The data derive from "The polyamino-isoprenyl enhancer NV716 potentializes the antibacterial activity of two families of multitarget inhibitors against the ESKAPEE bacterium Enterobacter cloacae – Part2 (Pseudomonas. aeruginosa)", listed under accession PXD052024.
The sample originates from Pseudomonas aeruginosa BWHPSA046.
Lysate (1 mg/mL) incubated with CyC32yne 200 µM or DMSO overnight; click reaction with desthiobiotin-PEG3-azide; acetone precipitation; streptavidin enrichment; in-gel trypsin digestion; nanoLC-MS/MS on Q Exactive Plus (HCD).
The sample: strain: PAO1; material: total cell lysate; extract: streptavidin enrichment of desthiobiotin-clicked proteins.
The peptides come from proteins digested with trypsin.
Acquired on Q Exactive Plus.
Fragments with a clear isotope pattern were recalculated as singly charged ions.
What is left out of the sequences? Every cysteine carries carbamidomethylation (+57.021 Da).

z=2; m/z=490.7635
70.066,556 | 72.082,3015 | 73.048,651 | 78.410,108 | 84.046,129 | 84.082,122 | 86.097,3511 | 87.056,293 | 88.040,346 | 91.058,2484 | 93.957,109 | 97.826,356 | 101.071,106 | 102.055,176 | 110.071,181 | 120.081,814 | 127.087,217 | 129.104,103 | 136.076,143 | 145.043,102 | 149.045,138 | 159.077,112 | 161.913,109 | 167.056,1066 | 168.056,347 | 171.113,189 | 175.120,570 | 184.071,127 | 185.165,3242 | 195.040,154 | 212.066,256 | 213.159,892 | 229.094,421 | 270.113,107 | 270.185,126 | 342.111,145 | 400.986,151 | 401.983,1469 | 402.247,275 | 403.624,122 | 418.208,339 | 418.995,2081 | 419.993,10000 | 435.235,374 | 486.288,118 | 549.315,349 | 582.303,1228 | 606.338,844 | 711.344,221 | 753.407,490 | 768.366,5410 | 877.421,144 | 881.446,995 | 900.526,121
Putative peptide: VLGEFPYR
Estimated probability: 0.99
PTMs: none; Theoretical neutral mass: 979.5127 Da; Precursor error: -0.3 ppm; Share of listed intensity explained: 47%; Cleavages seen: 6 of 7; Species: Pseudomonas aeruginosa
Labelled peaks: 70.07 is P immonium; 72.08 is V immonium; 84.05 is E-H2O immonium; 86.10 is L/I immonium; 102.06 is E immonium; 120.08 is F immonium; 136.08 is Y immonium; 171.11 is int. LG; 175.12 is y1; 185.17 is a2; 213.16 is b2; 418.21 is y3-NH3; 435.24 is y3; 582.30 is y4; 711.34 is y5; 768.37 is y6; 881.45 is y7